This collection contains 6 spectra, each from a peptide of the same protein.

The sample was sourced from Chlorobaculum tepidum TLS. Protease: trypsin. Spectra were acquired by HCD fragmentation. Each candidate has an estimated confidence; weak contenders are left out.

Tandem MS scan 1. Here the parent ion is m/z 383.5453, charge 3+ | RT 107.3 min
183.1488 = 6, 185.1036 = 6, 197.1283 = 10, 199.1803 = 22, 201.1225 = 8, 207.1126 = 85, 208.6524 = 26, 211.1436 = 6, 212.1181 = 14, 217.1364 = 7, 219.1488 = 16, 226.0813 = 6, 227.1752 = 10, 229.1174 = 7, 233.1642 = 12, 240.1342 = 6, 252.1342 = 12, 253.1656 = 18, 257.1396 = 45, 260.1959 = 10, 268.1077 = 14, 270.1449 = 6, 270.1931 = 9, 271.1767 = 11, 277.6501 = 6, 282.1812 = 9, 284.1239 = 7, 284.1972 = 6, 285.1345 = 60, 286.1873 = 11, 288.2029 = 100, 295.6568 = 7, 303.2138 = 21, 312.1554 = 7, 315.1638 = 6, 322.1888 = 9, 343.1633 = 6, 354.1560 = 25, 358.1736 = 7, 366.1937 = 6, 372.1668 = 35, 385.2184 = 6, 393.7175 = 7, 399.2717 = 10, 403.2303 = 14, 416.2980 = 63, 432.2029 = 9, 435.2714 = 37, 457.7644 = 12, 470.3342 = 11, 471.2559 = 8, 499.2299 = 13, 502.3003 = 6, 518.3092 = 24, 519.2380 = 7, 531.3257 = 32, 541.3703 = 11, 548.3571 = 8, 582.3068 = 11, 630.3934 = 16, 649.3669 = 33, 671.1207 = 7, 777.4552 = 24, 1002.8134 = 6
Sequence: SFHFVDLRK, probability 99%
Annotation: a2 (207.11), y3++ (208.65), y2-NH3 (286.19), y2 (303.21), b3-H2O (354.16), b3 (372.17), internal DLR (385.22), y3-NH3 (399.27), y3 (416.30), internal FHF (432.20), y7++ (457.76), internal HFVD (499.23), b4 (519.24), y4 (531.33), y5 (630.39), y6 (777.46)

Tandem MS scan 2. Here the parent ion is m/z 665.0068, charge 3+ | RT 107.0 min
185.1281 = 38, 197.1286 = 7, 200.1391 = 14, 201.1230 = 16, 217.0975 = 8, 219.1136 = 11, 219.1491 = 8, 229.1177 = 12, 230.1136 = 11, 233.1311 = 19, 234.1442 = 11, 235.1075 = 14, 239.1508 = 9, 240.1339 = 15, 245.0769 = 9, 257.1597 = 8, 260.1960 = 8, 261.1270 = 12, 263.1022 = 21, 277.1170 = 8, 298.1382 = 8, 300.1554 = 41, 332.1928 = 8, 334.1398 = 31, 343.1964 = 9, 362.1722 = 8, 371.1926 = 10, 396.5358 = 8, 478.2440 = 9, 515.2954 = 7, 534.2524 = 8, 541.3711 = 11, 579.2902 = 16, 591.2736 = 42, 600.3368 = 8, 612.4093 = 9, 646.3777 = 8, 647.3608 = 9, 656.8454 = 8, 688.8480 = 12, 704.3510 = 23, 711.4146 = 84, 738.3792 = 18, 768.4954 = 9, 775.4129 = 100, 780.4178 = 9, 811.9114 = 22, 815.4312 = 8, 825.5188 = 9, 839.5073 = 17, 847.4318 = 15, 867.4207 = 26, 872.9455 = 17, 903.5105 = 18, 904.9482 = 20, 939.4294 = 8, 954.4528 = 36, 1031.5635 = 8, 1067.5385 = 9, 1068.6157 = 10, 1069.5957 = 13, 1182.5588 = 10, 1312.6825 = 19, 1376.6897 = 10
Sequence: ALDAFVDETQKPVTGM[+15.9949]VR, probability 99%
Annotation: b2 (185.13), y2-NH3 (257.16), b3 (300.16), internal DAF (334.14), a4 (343.20), internal FVD (362.17), b4 (371.19), y4 (478.24), y5-CH4SO (515.30), y5 (579.29), y12-CH4SO++ (656.85), y12++ (688.85), y7-CH4SO (711.41), y13++ (738.38), y7 (775.41), y14++ (811.91), y15-CH4SO++ (815.43), y8-CH4SO (839.51), y15++ (847.43), y16-CH4SO++ (872.95), y8 (903.51), y16++ (904.95), y9 (1031.56), y10-CH4SO (1068.62), y12-CH4SO (1312.68), y12 (1376.69)

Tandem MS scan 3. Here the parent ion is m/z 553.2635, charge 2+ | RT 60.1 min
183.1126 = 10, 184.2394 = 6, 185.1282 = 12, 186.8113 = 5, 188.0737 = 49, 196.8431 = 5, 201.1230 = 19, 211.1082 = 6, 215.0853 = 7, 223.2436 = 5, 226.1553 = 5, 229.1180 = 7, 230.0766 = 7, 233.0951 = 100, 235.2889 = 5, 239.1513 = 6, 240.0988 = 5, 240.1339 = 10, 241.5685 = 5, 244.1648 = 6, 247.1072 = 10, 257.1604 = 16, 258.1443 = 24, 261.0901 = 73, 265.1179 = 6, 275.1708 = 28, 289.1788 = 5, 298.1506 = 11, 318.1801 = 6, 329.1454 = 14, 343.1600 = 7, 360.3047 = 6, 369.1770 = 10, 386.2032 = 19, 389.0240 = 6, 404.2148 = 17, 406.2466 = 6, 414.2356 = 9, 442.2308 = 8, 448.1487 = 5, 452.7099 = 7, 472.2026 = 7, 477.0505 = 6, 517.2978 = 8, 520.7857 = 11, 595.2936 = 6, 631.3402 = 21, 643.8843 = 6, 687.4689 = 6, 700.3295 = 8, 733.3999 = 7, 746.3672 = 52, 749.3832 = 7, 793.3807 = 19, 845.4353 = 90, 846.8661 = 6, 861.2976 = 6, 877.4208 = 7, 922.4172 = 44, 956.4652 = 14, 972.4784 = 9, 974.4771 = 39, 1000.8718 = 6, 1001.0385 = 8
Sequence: MEVDNLEQK, probability 99%
Annotation: internal EV-CO (201.12), internal EV-H2O (211.11), internal EV (229.12), internal DN (230.08), a2 (233.10), y2-H2O (257.16), y2-NH3 (258.14), b2 (261.09), y2 (275.17), internal VDN (329.15), internal DNL (343.16), y3-H2O (386.20), y3 (404.21), internal VDNL (442.23), internal DNLE (472.20), y4 (517.30), y5 (631.34), y6 (746.37), y7 (845.44), y8-H2O (956.47), y8 (974.48)

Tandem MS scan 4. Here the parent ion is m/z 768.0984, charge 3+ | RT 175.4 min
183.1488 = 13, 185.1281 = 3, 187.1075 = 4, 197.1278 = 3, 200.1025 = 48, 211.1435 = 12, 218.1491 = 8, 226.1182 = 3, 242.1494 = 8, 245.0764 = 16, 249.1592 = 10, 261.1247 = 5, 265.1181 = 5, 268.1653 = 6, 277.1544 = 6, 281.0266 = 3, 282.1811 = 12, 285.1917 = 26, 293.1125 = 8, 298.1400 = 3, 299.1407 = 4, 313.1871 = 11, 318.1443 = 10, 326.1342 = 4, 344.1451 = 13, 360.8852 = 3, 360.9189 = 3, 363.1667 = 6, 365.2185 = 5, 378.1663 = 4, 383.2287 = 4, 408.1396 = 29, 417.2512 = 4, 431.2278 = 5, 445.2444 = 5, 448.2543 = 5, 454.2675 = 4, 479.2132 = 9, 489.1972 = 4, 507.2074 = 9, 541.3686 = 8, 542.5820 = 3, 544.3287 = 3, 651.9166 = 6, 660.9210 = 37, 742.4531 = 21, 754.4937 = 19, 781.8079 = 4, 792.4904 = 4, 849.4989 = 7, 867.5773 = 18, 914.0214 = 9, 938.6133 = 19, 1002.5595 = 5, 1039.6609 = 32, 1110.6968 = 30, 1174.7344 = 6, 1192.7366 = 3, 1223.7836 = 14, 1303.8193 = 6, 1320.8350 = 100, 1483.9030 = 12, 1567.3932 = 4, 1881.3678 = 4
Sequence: AGALYEDVYPLATALGRPLLAK, probability 99%
Annotation: internal PL-CO (183.15), internal AL (185.13), b3 (200.10), internal PL (211.14), y2 (218.15), internal GAL (242.15), internal ED (245.08), internal LY-CO (249.16), internal YP (261.12), internal YE-CO (265.12), internal LY (277.15), internal PLA (282.18), a4 (285.19), internal YE (293.11), b4 (313.19), internal EDV-H2O (326.13), internal EDV (344.15), internal DVY (378.17), internal PLAT (383.23), internal YED (408.14), internal YPLA (445.24), internal PLATA (454.27), internal YEDV (507.21), y5 (541.37), y13-H2O++ (651.92), y13++ (660.92), y14++ (742.45), y7 (754.49), y16++ (849.50), y8 (867.58), y17++ (914.02), y9 (938.61), y10 (1039.66), y11 (1110.70), y12 (1223.78), y13-NH3 (1303.82), y13 (1320.84), y14 (1483.90)

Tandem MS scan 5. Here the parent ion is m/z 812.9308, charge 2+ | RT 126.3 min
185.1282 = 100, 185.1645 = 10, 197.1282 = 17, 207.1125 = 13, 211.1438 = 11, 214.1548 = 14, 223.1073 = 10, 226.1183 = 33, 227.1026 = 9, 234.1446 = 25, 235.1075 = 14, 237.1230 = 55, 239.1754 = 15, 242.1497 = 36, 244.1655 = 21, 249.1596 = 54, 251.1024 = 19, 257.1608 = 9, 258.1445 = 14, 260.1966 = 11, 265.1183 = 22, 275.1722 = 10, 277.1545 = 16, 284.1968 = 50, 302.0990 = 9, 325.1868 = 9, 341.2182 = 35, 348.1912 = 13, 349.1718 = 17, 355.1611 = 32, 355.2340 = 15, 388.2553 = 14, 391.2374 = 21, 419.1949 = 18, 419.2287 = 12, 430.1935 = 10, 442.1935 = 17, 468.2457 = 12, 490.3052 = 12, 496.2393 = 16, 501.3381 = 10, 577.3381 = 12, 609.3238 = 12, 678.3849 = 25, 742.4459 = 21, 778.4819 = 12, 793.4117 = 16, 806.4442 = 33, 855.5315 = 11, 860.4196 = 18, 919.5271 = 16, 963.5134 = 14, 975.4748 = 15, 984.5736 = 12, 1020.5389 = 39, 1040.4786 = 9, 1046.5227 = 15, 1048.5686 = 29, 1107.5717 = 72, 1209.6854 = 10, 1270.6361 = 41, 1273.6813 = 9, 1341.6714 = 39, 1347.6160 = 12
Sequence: IAVAYSGGLDTSVMIK, probability 99%
Annotation: b2 (185.13), internal AVA (242.15), y2 (260.20), b3 (284.20), b4 (355.23), y3 (391.24), internal TSVM (419.19), y4 (490.31), y5 (577.34), y6 (678.38), y7 (793.41), y9 (963.51), y10 (1020.54), y11 (1107.57), y12 (1270.64), y13 (1341.67)

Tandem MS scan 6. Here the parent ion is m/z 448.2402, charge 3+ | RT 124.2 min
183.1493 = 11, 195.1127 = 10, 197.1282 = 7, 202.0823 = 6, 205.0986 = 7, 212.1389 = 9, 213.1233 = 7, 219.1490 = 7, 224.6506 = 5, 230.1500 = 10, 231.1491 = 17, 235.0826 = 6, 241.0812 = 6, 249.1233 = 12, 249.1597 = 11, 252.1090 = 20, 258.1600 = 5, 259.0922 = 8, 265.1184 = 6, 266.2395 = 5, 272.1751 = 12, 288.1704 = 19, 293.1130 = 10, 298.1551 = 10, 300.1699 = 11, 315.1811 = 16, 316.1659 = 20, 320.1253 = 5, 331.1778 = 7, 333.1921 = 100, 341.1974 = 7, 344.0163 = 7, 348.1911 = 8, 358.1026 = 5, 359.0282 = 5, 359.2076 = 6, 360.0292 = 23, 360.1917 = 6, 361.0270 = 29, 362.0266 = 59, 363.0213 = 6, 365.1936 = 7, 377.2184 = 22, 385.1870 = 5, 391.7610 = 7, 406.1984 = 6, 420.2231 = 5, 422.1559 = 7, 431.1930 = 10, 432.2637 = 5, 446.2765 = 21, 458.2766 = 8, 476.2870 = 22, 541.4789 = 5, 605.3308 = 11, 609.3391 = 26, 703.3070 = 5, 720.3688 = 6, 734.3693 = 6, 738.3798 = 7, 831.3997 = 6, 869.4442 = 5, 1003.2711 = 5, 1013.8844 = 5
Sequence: KTFVEEYIWK, probability 99%
Annotation: b2-H2O (212.14), b2-NH3 (213.12), b2 (230.15), y2-H2O (315.18), y2-NH3 (316.17), y2 (333.19), internal TFV (348.19), b3-H2O (359.21), b3-NH3 (360.19), b3 (377.22), internal EYI (406.20), internal EEY (422.16), y3 (446.28), b4-H2O (458.28), b4 (476.29), b5 (605.33), y4 (609.34), y5-H2O (720.37), b6 (734.37), y5 (738.38)

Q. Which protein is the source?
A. Argininosuccinate synthase (argG, Q8KDE0).

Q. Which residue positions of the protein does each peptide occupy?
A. IAVAYSGGLDTSVMIK (6-21), MEVDNLEQK (43-51), SFHFVDLRK (59-67), KTFVEEYIWK (67-76), AGALYEDVYPLATALGRPLLAK (80-101), ALDAFVDETQKPVTGMVR (325-342).

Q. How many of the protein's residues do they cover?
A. The peptides cover 83 of the 401 residues, i.e. 21%.